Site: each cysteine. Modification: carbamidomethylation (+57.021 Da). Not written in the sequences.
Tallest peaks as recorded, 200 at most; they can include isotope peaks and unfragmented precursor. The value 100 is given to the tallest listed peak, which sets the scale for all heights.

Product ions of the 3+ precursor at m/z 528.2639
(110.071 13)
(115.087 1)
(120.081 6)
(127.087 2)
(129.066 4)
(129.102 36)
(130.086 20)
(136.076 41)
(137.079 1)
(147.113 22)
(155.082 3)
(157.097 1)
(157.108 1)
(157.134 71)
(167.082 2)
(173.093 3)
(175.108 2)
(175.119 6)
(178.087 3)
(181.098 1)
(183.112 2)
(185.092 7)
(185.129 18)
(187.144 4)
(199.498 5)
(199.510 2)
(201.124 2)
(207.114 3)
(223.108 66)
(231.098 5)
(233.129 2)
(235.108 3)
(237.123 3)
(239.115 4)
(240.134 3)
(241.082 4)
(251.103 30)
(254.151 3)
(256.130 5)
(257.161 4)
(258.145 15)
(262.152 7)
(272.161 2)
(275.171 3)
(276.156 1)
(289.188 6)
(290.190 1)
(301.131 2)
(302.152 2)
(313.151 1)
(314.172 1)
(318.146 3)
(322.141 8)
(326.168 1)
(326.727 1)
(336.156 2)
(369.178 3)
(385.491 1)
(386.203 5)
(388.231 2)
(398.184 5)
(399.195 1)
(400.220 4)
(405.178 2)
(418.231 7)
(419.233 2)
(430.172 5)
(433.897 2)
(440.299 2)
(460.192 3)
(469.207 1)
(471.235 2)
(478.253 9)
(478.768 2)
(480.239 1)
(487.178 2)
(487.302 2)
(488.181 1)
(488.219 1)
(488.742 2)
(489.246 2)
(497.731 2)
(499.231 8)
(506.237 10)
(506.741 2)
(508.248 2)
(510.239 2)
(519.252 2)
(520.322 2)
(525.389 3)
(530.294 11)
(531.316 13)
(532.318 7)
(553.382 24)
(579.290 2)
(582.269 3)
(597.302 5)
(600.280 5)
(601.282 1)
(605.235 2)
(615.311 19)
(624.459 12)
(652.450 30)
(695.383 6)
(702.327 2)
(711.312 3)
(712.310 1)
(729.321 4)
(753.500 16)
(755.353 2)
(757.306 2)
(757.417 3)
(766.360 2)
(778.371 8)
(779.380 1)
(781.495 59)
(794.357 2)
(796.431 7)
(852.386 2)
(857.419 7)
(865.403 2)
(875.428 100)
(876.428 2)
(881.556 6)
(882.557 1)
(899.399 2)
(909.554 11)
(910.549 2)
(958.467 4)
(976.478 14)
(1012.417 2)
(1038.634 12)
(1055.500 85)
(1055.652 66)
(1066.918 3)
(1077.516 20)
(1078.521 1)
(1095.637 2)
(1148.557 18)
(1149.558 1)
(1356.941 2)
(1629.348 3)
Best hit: AISYATTPYHTTEK, 0.99
Mods: none | Elemental formula: C71H107N17O24 | Error: +1.5 ppm | Intensity explained: 41% | Bonds covered: 11 of 13 | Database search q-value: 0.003 | Neutral mass: 1581.770 Da | Order taken from the database: A1-I2
Fragment matches:
147.113 y(1)
276.156 y(2)
478.253 y(4)
615.311 y(5)
778.371 y(6)
875.428 y(7)
976.478 y(8)
488.742 y(8)^2
1077.516 y(9)
1148.557 y(10)
185.129 b(2)
272.161 b(3)
129.102 y(1)-H2O
130.086 y(1)-NH3
258.145 y(2)-H2O
597.302 y(5)-H2O
857.419 y(7)-H2O
958.467 y(8)-H2O
254.151 b(3)-H2O
157.134 a(2)
318.146 internal-YAT-H2O
322.141 internal-SYA
336.156 internal-YAT
398.184 internal-PYH
469.207 internal-HTTE
499.231 internal-TPYH
600.280 internal-PYHTT
729.321 internal-PYHTTE
110.071 imm. H
136.076 imm. Y
137.079 imm. Y isotope
601.282 internal-PYHTT isotope
779.380 y(6) isotope
876.428 y(7) isotope
1078.521 y(9) isotope
1149.558 y(10) isotope

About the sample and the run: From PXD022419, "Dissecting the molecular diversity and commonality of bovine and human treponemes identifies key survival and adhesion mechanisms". Sample details: organism: Treponema phagedenis; material: cell pellet. Proteins were proteolysed with trypsin. Measurements were performed with Q Exactive as the instrument.